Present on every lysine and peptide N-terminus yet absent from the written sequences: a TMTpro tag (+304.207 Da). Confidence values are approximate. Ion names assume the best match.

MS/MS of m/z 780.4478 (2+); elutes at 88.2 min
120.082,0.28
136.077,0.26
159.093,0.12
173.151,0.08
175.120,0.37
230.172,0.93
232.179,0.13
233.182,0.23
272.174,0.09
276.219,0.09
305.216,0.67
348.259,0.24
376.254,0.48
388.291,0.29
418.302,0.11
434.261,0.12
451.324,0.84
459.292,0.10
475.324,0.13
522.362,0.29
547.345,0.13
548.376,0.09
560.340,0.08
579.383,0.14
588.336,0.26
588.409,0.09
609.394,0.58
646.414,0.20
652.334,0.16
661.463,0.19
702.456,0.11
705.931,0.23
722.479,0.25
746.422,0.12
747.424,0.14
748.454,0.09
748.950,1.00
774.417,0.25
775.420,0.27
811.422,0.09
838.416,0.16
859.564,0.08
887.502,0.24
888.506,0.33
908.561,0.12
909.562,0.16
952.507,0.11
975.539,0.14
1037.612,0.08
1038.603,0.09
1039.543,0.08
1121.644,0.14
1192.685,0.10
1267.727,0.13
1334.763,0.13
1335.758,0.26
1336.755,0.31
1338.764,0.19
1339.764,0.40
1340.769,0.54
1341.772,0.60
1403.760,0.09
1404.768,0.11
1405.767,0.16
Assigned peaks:
y1	451.324
y2	522.362
y3	609.394
y4	722.479
y5	908.561
y6	1037.612
b1	376.254
b3	652.334
b4	838.416
b2-CH4SO	459.292
b3-CH4SO	588.336
b4-CH4SO	774.417
b5-CH4SO	887.502
a1	348.259
imm W	159.093
intact tag	305.216
Peptide: AM(ox)EWISAK (99%)
Modified residues: oxidation on M2
Molecular formula: C58[13C]14H116N12[15N]4O19S
Matched intensity: 32%
Bond coverage: 7 of 7
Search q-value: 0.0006
Organism: Mus musculus
Residues whose order the peaks leave open: none

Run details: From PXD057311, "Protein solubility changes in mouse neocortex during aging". Sample organism: Mus musculus. Recorded for this sample: run type: fraction series; material: neocortex; fraction: basic pH fraction 20. Digested with trypsin. The instrument in this experiment was Orbitrap Exploris 480; ions were fragmented by HCD.